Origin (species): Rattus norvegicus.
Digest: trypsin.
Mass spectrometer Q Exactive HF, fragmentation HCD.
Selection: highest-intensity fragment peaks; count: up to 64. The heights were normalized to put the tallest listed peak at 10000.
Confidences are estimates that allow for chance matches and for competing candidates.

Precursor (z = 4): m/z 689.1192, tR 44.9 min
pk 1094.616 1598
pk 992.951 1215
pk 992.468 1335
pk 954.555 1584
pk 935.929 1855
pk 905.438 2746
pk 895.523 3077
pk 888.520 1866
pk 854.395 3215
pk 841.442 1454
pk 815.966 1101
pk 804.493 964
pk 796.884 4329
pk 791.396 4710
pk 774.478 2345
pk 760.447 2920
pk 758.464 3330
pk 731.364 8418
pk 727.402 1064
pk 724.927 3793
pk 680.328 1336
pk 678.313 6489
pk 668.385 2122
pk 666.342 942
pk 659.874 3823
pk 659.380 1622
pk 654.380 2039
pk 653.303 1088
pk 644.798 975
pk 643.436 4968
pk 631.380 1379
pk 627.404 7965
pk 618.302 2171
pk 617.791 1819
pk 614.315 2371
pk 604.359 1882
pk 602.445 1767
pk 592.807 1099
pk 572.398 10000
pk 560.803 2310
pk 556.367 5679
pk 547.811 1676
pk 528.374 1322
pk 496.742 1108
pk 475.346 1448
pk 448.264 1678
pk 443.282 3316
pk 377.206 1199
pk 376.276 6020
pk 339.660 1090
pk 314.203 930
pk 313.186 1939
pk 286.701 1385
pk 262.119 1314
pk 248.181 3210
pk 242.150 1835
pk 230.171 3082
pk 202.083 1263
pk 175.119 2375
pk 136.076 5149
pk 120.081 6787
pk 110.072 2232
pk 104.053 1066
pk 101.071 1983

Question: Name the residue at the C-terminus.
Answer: Lysine, written K.

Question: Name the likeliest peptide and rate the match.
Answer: [TMT6plex]-M[Oxidation]WDLNSNQAIQIAQHDAPVK[TMT6plex]
Estimated probability: 99%

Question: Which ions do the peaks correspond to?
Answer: immonium Q = 101.071 | immonium M = 104.053 | immonium H = 110.072 | int(NS) = 202.083 | intact tag = 230.171 | int(IQ) = 242.150 | y3^2 = 286.701 | int(QAI) = 313.186 | y1 = 376.276 | b1 = 377.206 | y6^2 = 448.264 | y2 = 475.346 | y8^2 = 547.811 | y3 = 572.398 | y9^2 = 604.359 | b3-64 = 614.315 | y4 = 643.436 | y10-18^2 = 659.380 | y10-17^2 = 659.874 | y10^2 = 668.385 | b3 = 678.313 | y11^2 = 724.927 | b4-64 = 727.402 | y5 = 758.464 | y12^2 = 760.447 | b4 = 791.396 | y13-17^2 = 815.966 | b5-64 = 841.442 | y6 = 895.523 | b5 = 905.438 | b6 = 992.468 | y8 = 1094.616

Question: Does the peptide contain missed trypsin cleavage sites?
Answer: There are none.

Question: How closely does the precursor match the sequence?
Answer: m/z (calc) = 689.1166; error = +3.8 ppm.

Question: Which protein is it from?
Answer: mRNA export factor (Rae1, Q3SWS8), residues 112 to 131.

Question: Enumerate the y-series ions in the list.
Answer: y1, y2, y3, y4, y5, y6, y8, y9, y10, y11 and y12.